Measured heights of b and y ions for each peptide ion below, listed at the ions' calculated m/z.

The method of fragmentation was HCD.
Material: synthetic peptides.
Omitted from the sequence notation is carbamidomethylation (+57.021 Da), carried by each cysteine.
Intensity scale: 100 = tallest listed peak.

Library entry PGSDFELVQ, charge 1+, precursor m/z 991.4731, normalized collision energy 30
147.076 6 y1
155.081 4 b2
242.114 17 b3
246.145 9 y2
357.140 100 b4
504.209 41 b5
633.251 83 b6
746.336 99 b7
845.404 35 b8

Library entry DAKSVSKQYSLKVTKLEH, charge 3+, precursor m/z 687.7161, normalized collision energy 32
156.077 100 y1
187.071 3 b2
285.119 10 y2
315.166 4 b3
398.203 5 y3
402.198 7 b4
427.758 4 y7(2+)
501.267 4 b5
526.298 5 y4
527.816 3 y9(2+)
588.299 4 b6
609.348 4 y10(2+)
627.346 11 y5
716.394 3 b7
726.414 14 y6
737.425 3 y12(2+)
780.941 9 y13(2+)
830.475 8 y14(2+)
854.509 6 y7
873.991 17 y15(2+)
889.015 3 b16(2+)
938.039 4 y16(2+)
953.536 7 b17(2+)
1054.625 4 y9
1217.689 4 y10

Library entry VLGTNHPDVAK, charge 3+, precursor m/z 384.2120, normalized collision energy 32
147.113 91 y1
213.160 17 b2
218.150 53 y2
265.153 2 y5(2+)
317.218 38 y3
333.682 11 y6(2+)
360.195 6 b7(2+)
390.704 9 y7(2+)
432.245 12 y4
441.227 6 y8(2+)
469.738 36 y9(2+)
526.280 7 y10(2+)
529.298 100 y5
666.357 17 y6
780.400 11 y7
834.410 8 b8
881.448 3 y8
938.469 6 y9

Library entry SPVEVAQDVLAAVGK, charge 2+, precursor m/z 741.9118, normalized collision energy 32
147.113 6 y1
185.092 49 b2
204.134 43 y2
284.160 46 b3
303.203 24 y3
374.240 28 y4
413.203 100 b4
445.277 29 y5
512.271 35 b5
558.361 19 y6
583.309 14 b6
600.335 3 y12(2+)
657.429 13 y7
698.396 12 y14(2+)
711.367 4 b7
772.456 24 y8
826.394 12 b8
900.515 32 y9
925.463 13 b9
971.552 95 y10
1038.547 4 b10
1070.620 49 y11
1109.584 3 b11
1180.621 3 b12
1199.663 47 y12
1298.731 16 y13

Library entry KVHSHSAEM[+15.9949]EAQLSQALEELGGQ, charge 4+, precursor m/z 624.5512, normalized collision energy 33
147.076 87 y1
204.098 15 y2
261.119 13 y3
365.230 5 b3
374.203 10 y4
384.842 7 b10(3+)
408.521 7 b11(3+)
438.720 4 b8(2+)
451.207 8 b12(3+)
488.902 10 b13(3+)
503.246 6 y5
512.237 23 b9(2+)
517.912 14 b14(3+)
560.598 6 b15(3+)
576.759 39 b10(2+)
584.277 21 b16(3+)
612.277 52 b11(2+)
676.307 100 b12(2+)
732.849 41 b13(2+)
745.373 4 y7
776.365 20 b14(2+)
840.394 23 b15(2+)
875.912 58 b16(2+)
876.432 56 b8
932.455 12 b17(2+)
996.976 11 b18(2+)
1061.497 9 b19(2+)

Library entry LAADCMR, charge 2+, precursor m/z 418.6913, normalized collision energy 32
175.119 10 y1
185.128 27 b2
306.159 3 y2
466.190 39 y3
581.217 22 y4
652.254 100 y5
723.291 71 y6

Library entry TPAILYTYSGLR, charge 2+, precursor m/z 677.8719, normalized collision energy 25
175.119 3 y1
199.108 19 b2
270.145 56 b3
345.224 5 y3
383.229 53 b4
432.257 8 y4
486.761 1 y8(2+)
496.313 32 b5
578.822 2 y10(2+)
595.320 17 y5
627.348 29 y11(2+)
659.376 9 b6
696.367 41 y6
760.424 3 b7
859.431 94 y7
972.515 100 y8
1085.599 23 y9
1156.636 21 y10
1253.689 1 y11

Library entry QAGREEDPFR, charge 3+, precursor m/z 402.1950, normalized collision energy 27
175.119 100 y1
200.103 8 b2
210.124 14 y3(2+)
322.187 10 y2
393.672 73 b7(2+)
419.240 97 y3
474.730 13 y7(2+)
503.241 25 y8(2+)
515.733 4 b9(2+)
534.267 23 y4
538.760 9 y9(2+)
663.310 31 y5
792.352 2 y6

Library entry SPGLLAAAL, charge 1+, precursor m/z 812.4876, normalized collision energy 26
185.092 2 b2
242.114 6 b3
274.176 2 y3
345.213 2 y4
355.198 23 b4
458.297 12 y5
468.282 56 b5
539.319 71 b6
571.381 1 y6
610.356 100 b7
628.403 3 y7
681.393 100 b8
725.456 4 y8